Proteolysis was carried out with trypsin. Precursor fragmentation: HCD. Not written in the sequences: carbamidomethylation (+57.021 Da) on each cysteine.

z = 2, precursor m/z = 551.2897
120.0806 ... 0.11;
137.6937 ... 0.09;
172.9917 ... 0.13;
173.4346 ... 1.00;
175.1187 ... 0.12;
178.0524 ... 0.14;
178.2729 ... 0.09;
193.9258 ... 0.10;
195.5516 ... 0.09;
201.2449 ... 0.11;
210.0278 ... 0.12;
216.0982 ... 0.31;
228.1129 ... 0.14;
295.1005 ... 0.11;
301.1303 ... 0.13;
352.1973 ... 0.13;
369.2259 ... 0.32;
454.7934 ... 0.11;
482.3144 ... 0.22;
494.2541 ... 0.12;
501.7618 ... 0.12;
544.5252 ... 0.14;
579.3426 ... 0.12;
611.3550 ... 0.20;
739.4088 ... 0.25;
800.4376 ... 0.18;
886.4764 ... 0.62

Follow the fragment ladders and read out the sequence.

A precursor at m/z 551.2897 with charge 2+ means a neutral mass of 1100.565 Da.

y series, reading in from the C-terminus, initial value water plus a proton (19.018):
y1 175.1187: +156.1009 = R
y3 369.2259: +194.1072 = perhaps P + P
y4 482.3144: +113.0885 = L/I
y5 611.3550: +129.0406 = E
y6 739.4088: +128.0538 = Q
y7 886.4764: +147.0676 = F
Gap from the last y ion to MH+: 215.10 = possibly N + T, or Q + S (order not shown)

That gives <215.10>FQEL<194.1072>R; these steps do not settle the rest. L is written for L/I.

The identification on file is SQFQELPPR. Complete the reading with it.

215.10 Da is SQ, whose residues add up to 215.091.
194.1072 Da is PP, whose residues add up to 194.106.
Peptide mass: 1100.561 Da (calculated).

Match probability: 0.99
Assignments: 886.4764 is y7, 369.2259 is y3, 216.0982 is b2, 739.4088 is y6, 482.3144 is y4, 611.3550 is y5, 352.1973 is y3-NH3, 175.1187 is y1, 120.0806 is Imm-F